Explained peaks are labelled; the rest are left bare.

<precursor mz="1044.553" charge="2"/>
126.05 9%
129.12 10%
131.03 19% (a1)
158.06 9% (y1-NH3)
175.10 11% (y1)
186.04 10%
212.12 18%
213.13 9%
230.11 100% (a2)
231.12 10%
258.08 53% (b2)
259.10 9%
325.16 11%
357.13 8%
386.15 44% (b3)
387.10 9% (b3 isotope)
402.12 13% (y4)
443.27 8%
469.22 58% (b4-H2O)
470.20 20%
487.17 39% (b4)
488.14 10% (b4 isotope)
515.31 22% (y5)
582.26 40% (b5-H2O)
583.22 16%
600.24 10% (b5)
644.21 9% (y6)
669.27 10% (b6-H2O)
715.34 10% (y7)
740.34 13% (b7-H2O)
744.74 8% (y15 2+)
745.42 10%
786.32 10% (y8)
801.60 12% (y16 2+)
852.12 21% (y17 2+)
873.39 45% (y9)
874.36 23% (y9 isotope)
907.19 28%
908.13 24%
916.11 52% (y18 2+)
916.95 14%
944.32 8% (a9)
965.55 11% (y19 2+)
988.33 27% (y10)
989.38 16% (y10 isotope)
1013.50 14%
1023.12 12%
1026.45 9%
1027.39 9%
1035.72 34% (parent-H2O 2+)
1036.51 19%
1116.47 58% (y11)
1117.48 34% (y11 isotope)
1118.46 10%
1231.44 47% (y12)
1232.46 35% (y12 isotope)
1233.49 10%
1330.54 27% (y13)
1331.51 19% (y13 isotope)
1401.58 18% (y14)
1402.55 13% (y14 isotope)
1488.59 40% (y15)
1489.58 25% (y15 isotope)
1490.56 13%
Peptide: (cam)-TVQTISAVDKDSAAELGGLR, probable
Mods: carbamidomethylation on the N-terminus
Cleavages seen: 17 of 19
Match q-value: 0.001
Protein match: PDZ domain-containing protein (A0A913X7D8)
Residues: 53-72
Organism: Exaiptasia diaphana
Observed mass: 2087.091 Da
Residues whose order the peaks leave open: G17-L19

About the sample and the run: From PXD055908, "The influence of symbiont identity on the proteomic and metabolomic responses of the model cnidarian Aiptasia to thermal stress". Sample from Exaiptasia diaphana. Sample details: material: host tissue fraction (symbionts removed). enzyme=trypsin. Acquisition: HCD on Orbitrap Fusion Lumos. Expect fragment mass errors of up to 0.5 m/z.